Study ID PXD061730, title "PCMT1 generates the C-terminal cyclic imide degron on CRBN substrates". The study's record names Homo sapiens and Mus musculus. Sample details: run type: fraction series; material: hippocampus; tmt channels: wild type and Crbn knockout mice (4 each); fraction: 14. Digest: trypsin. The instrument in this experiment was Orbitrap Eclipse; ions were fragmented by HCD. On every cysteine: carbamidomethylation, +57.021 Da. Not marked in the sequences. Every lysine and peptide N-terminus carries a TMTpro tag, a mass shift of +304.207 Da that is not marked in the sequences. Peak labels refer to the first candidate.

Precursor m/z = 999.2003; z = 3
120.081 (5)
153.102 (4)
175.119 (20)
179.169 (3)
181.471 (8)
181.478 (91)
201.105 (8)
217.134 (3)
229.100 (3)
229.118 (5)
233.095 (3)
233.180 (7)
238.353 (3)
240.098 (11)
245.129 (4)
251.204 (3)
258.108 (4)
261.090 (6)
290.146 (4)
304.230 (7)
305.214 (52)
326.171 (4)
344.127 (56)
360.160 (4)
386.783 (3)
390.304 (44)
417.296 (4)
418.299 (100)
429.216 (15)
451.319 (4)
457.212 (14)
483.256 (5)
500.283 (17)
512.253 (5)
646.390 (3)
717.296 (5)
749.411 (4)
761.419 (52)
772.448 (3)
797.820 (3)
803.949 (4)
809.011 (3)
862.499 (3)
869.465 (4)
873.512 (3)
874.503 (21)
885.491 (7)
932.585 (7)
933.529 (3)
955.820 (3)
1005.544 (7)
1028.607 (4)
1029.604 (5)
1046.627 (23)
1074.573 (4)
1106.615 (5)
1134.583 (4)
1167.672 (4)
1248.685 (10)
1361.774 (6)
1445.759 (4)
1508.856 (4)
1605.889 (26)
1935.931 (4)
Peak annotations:
  175.119 y1 +R
  290.146 y2 +D
  500.283 y4 +PL
  932.585 y5 +K
  1046.627 y6 +N
  1248.685 y8 +SD
  1361.774 y9 +L
  1605.889 y11 +PF
  418.299 b1 +I
  646.390 b3 +PM
  761.419 b4 +D
  874.503 b5 +I
  1005.544 b6 +M
  1134.583 b7 +E
  483.256 y4-NH3
  1029.604 y6-NH3
  390.304 a1
  201.105 internal-PM-CO
  217.134 internal-PF-CO
  229.100 internal-PM
  229.118 internal-DI
  233.095 internal-ME-CO
  240.098 internal-EQ-H2O
  245.129 internal-PF
  258.108 internal-EQ
  261.090 internal-ME
  326.171 internal-PLD
  344.127 internal-PMD
  360.160 internal-MDI
  457.212 internal-PMDI
  717.296 internal-PMDIME
  749.411 internal-SDNK
  120.081 F immonium
  305.214 cleaved tag
Proposed peptide: IPMDIMEQQPFLSDNKPLDR - high
Chemical formula: C120[13C]14H217N29[15N]4O39S2 | Monoisotopic mass: 2994.5804 Da | Matched intensity: 71% | Bonds covered: 14 of 19 | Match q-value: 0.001 | From protein: Electrogenic sodium bicarbonate cotransporter 1 (Slc4a4, O88343) | Organism: Mus musculus | Neutral mass: 2994.579 Da | Order taken from the database: P2-M3, P10-F11, S13-D14, P17-L18